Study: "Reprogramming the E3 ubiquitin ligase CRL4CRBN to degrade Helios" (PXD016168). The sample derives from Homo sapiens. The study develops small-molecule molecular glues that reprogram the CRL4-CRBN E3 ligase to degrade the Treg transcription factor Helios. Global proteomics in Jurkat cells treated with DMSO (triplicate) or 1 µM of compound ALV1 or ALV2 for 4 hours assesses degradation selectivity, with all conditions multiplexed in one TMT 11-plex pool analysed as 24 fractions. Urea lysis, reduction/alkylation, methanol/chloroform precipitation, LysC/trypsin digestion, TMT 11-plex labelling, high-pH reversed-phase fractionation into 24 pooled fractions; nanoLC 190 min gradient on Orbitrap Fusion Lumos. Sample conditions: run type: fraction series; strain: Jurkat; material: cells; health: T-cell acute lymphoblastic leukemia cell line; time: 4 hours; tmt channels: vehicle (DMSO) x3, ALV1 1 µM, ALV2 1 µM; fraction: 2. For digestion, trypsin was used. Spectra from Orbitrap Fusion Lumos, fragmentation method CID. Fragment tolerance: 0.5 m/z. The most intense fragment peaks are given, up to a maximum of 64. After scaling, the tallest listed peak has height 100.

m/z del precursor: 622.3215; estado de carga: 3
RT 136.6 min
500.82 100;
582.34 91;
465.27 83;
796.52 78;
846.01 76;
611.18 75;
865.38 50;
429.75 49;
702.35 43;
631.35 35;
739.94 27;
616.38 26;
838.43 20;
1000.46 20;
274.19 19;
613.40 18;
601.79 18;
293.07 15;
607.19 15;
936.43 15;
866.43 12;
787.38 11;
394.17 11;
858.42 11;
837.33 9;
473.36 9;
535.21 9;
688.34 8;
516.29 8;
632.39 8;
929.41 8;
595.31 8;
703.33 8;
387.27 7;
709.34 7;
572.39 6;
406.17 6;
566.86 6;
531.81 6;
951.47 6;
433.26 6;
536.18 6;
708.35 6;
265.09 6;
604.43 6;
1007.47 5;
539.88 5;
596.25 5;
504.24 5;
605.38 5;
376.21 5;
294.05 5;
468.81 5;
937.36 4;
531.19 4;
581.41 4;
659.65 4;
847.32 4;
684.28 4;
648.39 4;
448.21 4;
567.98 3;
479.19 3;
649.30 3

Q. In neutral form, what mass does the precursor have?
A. In daltons, 1863.943, from (m/z − 1.00728) × 3.

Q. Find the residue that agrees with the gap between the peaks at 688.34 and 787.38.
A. The gap comes to 99.04. The residue that fits is valine (V), residue mass 99.07.

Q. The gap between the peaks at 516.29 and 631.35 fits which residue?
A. The residue matching the gap of 115.06 is aspartate (D), residue mass 115.03.

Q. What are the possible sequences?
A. [+229.1629]-AEEEVAAAYADELVR (0.99)

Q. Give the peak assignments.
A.
- 500.82: b8^2
- 582.34: b9^2
- 465.27: b7^2
- 796.52: b13^2
- 846.01: b14^2
- 865.38: y7
- 429.75: b6^2
- 702.35: y6
- 631.35: y5
- 739.94: b12^2
- 616.38: parent-H2O^3
- 1000.46: b8
- 274.19: y2
- 613.40: y5-H2O
- 936.43: y8
- 866.43: y7 M+1
- 787.38: b5
- 394.17: b5^2
- 858.42: b6
- 688.34: b4
- 516.29: y4
- 632.39: y5 M+1
- 929.41: b7
- 703.33: y6 M+1
- 387.27: y3
- 433.26: y7^2
- 1007.47: y9
- 539.88: y10^2
- 504.24: y9^2
- 468.81: y8^2
- 937.36: y8 M+1

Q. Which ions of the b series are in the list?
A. b4, b5, b6, b7, b8, b9, b12, b13 and b14.

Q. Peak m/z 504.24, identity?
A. m/z 504.24, ion y9^2, the last 9 residues (AAYADELVR), charge 2+.